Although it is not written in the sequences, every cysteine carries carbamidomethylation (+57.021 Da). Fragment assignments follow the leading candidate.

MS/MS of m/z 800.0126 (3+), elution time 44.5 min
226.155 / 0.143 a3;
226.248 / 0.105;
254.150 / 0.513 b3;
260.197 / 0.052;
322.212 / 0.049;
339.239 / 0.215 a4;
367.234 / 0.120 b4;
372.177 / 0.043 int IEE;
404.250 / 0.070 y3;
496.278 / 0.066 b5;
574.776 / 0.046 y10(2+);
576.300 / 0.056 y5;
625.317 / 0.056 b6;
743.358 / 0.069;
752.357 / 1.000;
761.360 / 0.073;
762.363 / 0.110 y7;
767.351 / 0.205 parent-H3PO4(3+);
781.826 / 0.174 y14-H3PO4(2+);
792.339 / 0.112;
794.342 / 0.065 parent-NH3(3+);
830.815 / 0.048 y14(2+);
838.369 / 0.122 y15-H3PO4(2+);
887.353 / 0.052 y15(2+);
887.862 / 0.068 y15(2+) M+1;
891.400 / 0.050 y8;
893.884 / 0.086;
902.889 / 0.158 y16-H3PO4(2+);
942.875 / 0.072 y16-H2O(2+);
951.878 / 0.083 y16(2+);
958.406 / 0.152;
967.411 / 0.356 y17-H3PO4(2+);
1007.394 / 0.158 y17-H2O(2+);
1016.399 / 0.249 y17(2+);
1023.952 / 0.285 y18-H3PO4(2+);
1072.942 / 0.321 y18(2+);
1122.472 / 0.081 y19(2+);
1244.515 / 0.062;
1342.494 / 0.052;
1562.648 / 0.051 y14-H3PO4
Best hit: GPVIEEIDS(ph)DDEKEGEGDKEK (very strong)
Modifications: phosphorylation on S9; Molecular formula: C95H153N24O46P; Calculated monoisotopic mass: 2397.0108 Da; Precursor error: +2.1 ppm; Bonds covered: 11 of 20; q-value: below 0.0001; Order not fixed by the main ion series: G1-P2, D8-D11, E12-K13, G15-E16, G17-D18, K19-K21

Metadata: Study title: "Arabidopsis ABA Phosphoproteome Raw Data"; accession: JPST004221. The sample was prepared from Arabidopsis thaliana. The sample: strain: Col-0; genotype: wild type; material: root; treatment: abscisic acid (ABA); dose: 50 µM; time: 0 min; extract: phosphopeptide enrichment (HAMMOC). Protein digestion was performed with trypsin. Tandem mass spectra were obtained on Q Exactive by means of HCD fragmentation.